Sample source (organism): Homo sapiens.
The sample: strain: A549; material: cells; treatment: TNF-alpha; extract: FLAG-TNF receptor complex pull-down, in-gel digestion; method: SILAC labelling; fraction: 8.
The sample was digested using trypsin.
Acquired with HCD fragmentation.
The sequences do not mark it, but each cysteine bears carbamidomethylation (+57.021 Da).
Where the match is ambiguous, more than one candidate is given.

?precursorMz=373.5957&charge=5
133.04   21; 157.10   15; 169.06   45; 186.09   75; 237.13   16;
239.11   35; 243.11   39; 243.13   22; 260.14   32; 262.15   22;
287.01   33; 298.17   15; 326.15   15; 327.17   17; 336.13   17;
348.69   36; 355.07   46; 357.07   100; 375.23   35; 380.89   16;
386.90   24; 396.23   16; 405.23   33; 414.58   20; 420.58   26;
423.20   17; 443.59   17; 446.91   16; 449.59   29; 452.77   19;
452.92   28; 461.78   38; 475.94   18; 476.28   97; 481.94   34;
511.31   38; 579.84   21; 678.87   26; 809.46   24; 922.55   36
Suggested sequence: GQGCPSTHVLLTHTISR (prob. 0.90)
Formula: C78H130N26O25S
Theoretical neutral mass: 1862.9421 Da
Mass error: +0.0 ppm
Species: Homo sapiens
Observed mass: 1862.942 Da
Labelled peaks: y2 at 262.15, y3 at 375.23, y4 at 476.28, b2 at 186.09, b3 at 243.11, y5-H2O²⁺ at 298.17, y6-H2O²⁺ at 348.69, y7-H2O at 809.46, y7-H2O²⁺ at 405.23, y8-H2O at 922.55, y8-H2O²⁺ at 461.78, y9-H2O²⁺ at 511.31, y10-H2O²⁺ at 579.84, b2-NH3 at 169.06, internal HV at 237.13, internal TH at 239.11, internal STH at 326.15, internal PSTH at 423.20, immonium C(cam) at 133.04